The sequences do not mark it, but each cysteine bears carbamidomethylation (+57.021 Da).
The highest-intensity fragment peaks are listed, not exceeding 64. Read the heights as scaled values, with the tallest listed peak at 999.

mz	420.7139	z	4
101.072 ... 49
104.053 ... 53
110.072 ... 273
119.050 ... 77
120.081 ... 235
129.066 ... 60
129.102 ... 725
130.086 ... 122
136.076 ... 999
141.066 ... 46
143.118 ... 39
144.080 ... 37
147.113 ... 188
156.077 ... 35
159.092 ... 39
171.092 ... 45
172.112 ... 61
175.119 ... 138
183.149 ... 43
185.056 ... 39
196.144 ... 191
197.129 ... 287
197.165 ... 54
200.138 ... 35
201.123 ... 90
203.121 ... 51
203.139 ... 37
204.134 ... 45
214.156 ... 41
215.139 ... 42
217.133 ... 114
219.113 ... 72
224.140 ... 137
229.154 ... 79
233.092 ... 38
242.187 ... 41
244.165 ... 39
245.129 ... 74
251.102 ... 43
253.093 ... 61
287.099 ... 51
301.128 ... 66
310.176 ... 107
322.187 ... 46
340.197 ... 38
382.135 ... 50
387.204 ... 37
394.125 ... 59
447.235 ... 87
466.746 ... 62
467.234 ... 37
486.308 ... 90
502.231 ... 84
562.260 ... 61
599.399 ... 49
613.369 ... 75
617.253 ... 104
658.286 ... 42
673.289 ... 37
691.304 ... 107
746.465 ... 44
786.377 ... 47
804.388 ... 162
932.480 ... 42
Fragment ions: 101.072 [a1]; 110.072 [imm H]; 129.102 [y1-H2O]; 130.086 [y1-NH3]; 136.076 [imm Y]; 147.113 [y1]; 214.156 [a2]; 224.140 [b2-H2O]; 242.187 [int(LK)]; 253.093 [int(DH)]; 301.128 [int(HY)]; 310.176 [y2]; 382.135 [int(EDH)]; 387.204 [b3-H2O]; 394.125 [int(YDD)]; 447.235 [y3]; 466.746 [y7++]; 502.231 [b4-H2O]; 562.260 [y4]; 617.253 [b5-H2O]; 673.289 [y5-H2O]; 691.304 [y5]; 786.377 [y6-H2O]; 804.388 [y6]; 932.480 [y7]
Best candidate: QLYDDLKLEDHYK (0.99)
Calculated mass: 1678.8203 Da
Explained intensity: 58%
Bonds covered: 7 of 12
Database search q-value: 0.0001
Species: Neurospora crassa
Residues the ladder does not order: Q1-L6

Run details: Sample source (organism): Neurospora crassa. The protease here was trypsin. Analysis was carried out on Q Exactive.